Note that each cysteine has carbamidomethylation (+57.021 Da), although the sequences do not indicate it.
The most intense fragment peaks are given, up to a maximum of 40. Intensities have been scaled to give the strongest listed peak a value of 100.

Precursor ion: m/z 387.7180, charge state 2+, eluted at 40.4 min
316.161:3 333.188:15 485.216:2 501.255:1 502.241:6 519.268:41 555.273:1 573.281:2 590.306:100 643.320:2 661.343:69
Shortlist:
1. LAAWGTR 99%
Elemental formula: C35H55N11O9 | Precursor error: +3.9 ppm | Matched intensity: 99% | From protein: Internal (Core) protein (A0A6M4B765) | Residues: 331-337 | Measured neutral mass: 773.421 Da | Stretches of unproven order: G5-R7
Annotated peaks:
- y3, 333.188
- y4, 519.268
- y5, 590.306
- y6, 661.343
- y3-NH3, 316.161
- y4-H2O, 501.255
- y4-NH3, 502.241
- y5-NH3, 573.281
- y6-H2O, 643.320

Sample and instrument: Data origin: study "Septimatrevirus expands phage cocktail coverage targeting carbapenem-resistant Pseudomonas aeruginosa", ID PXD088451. Septimatrevirus and Pbunavirus phages were isolated and characterized for host range against carbapenem-resistant Pseudomonas aeruginosa, cytotoxicity and cocktail stability. Proteomics was used to characterize a purified phage preparation (virion proteins); a single run is deposited. Protease used: trypsin. MS instrument: timsTOF HT.